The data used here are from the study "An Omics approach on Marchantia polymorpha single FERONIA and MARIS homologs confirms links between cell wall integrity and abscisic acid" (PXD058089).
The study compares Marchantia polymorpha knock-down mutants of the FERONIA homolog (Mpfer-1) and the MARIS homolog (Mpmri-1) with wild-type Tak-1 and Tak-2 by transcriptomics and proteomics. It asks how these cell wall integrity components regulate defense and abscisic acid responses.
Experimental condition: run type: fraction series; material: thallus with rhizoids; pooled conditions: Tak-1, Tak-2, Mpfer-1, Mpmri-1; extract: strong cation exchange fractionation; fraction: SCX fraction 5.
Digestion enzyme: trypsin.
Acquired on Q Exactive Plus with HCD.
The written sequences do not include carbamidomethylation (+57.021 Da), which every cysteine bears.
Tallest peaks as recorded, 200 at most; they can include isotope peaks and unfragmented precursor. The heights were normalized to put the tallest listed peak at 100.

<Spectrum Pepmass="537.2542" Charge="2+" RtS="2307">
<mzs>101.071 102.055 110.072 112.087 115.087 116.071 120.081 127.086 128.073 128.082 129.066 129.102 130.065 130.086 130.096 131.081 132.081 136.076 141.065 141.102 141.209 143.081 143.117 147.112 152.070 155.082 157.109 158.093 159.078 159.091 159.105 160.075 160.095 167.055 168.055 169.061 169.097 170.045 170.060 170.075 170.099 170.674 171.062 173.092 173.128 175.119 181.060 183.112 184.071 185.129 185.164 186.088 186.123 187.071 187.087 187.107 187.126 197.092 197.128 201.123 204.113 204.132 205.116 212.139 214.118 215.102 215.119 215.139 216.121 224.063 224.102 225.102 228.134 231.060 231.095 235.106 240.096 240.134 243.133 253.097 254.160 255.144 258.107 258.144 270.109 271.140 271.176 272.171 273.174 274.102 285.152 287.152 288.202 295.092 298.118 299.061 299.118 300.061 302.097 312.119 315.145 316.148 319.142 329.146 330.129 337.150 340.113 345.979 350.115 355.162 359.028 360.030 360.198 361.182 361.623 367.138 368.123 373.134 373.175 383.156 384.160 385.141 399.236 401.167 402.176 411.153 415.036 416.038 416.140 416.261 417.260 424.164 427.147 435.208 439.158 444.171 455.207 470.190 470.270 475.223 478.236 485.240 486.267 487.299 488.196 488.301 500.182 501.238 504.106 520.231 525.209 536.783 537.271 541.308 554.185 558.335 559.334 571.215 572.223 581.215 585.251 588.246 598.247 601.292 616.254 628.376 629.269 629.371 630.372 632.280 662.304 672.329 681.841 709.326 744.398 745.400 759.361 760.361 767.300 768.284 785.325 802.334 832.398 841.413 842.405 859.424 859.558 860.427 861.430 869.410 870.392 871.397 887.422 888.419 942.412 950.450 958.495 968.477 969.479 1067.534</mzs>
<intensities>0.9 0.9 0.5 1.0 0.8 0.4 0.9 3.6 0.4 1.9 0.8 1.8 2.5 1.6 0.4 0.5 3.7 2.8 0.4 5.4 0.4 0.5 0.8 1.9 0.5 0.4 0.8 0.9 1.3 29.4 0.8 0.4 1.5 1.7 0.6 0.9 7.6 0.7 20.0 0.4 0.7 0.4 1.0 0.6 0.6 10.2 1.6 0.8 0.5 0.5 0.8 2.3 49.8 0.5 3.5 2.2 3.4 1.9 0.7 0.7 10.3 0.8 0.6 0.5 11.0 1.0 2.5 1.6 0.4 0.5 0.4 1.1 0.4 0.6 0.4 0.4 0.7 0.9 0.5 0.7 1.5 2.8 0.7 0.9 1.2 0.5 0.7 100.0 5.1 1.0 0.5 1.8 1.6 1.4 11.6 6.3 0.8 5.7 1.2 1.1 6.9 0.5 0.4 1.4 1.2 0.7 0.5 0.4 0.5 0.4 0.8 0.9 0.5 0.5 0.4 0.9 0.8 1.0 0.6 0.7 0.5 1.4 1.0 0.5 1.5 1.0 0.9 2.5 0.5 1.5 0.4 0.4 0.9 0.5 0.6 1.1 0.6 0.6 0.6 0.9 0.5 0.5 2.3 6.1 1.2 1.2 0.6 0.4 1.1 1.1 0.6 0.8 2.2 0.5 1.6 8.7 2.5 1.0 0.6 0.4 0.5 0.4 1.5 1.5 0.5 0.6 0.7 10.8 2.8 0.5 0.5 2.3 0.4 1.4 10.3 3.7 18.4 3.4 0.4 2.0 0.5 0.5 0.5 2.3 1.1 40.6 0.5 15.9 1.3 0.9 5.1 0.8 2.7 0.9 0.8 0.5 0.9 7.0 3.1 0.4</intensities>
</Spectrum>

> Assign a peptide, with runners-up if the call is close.
WQSADVDPR
Estimated confidence: 99%

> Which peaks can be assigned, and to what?
101.071 is immonium Q, 112.087 is immonium R-NH3, 131.081 is int. SA-CO, 141.065 is int. SA-H2O, 157.109 is y1-H2O, 158.093 is y1-NH3, 159.078 is int. SA, 159.091 is immonium W, 160.095 is immonium W M+1, 175.119 is y1, 187.071 is int. AD, 187.107 is int. DV-CO, 215.102 is int. DV, 254.160 is y2-H2O, 255.144 is y2-NH3, 272.171 is y2, 273.174 is y2 M+1, 274.102 is int. SAD, 287.152 is a2, 298.118 is b2-NH3, 299.118 is b2-NH3 M+1, 315.145 is b2, 316.148 is b2 M+1, 330.129 is int. DVD, 401.167 is int. ADVD, 402.176 is b3, 435.208 is y8-H2O^2+, 455.207 is b4-H2O, 486.267 is y4, 571.215 is b5-NH3, 572.223 is b5-NH3 M+1, 601.292 is y5, 672.329 is y6, 759.361 is y7, 760.361 is y7 M+1, 802.334 is b7, 869.410 is y8-H2O, 870.392 is y8-NH3, 871.397 is y8-NH3 M+1, 887.422 is y8, 888.419 is y8 M+1
Further peaks fit a co-eluting peptide: NVDDAAAQLR [z=2] - 214.118 is b2, 288.202 is y2, 329.146 is b3, 416.261 is y3, 444.171 is b4, 487.299 is y4, 558.335 is y5, 629.371 is y6, 744.398 is y7, 859.424 is y8, 958.495 is y9